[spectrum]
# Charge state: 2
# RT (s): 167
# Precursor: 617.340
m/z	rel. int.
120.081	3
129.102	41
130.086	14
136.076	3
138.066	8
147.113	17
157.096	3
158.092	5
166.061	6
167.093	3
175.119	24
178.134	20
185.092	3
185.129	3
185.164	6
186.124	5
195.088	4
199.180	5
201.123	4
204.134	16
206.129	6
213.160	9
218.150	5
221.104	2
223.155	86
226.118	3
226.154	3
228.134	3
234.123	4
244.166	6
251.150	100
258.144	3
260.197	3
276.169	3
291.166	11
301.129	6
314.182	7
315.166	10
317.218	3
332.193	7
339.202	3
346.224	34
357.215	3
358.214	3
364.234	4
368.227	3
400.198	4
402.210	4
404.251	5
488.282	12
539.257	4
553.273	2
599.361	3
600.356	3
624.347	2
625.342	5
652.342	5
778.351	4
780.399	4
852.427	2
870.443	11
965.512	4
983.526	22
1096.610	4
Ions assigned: 251.150: b2, 223.155: a2, 129.102: y1-H2O, 346.224: b3-H2O, 983.526: y10, 147.113: y1, 204.134: y2, 130.086: y1-NH3, 488.282: y5, 870.443: y9, 315.166: y3-NH3, 314.182: y3-H2O, 332.193: y3, 186.124: y2-H2O, 625.342: y6, 1096.610: y11, 195.088: internal-HG, 965.512: y10-H2O, 402.210: b8++, 364.234: b3, 157.096: internal-GV, 228.134: internal-VQ, 167.093: internal-HG-CO, 852.427: y9-H2O
Candidate: HLLGTSHGVQGK (confident)
Calculated mass: 1232.6626 Da; Share of listed intensity explained: 67%; Cleavages seen: 9 of 11; Protein: nitrate reductase (quinone) (CRU78_16625, A0A6A7RX29); Residues: 750-761; Neutral mass: 1232.665 Da; Residues the ladder does not order: G4-S6

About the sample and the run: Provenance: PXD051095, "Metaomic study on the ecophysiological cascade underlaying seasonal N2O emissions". Experimental condition: organism: wastewater treatment plant microbial community; extract: total protein, tryptic peptides. The digestion used trypsin. The mass spectrometer used was Q Exactive Plus, with HCD as the fragmentation method.